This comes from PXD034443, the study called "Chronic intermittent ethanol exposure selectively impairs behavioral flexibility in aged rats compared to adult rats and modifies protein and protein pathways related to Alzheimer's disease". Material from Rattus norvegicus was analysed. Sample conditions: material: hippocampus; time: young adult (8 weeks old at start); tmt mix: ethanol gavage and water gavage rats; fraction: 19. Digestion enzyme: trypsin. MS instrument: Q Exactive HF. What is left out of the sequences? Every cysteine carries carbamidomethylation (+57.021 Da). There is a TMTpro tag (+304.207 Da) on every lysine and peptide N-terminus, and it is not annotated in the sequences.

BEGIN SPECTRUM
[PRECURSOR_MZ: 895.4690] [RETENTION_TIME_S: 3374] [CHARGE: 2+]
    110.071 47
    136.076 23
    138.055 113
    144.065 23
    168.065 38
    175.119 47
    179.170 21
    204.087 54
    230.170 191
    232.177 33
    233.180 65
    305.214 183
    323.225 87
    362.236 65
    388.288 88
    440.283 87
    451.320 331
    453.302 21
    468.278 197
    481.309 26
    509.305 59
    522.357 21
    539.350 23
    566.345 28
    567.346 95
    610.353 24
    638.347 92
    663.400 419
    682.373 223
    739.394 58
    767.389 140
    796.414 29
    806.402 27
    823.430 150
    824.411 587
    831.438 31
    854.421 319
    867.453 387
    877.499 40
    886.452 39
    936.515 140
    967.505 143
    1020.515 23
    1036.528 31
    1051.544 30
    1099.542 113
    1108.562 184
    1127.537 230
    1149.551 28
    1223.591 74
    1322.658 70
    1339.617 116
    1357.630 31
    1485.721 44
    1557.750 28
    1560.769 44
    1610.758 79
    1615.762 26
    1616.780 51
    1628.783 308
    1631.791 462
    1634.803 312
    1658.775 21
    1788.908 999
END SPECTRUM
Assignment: YVDGDLCPDK
Reliability: high, 99%
Next best: none close
Elemental formula: C66[13C]14H126N14[15N]4O25S
Assigned peaks: imm Y at 136.076 | intact tag at 305.214 | a1 at 440.283 | y1 at 451.320 | b1 at 468.278 | a2 at 539.350 | y2 at 566.345 | b2 at 567.346 | y3 at 663.400 | b3 at 682.373 | b4 at 739.394 | y4-NH3 at 806.402 | y4 at 823.430 | b5 at 854.421 | y5 at 936.515 | b6 at 967.505 | y6 at 1051.544 | a7 at 1099.542 | y7 at 1108.562 | b7 at 1127.537 | y8 at 1223.591 | y9 at 1322.658 | b9 at 1339.617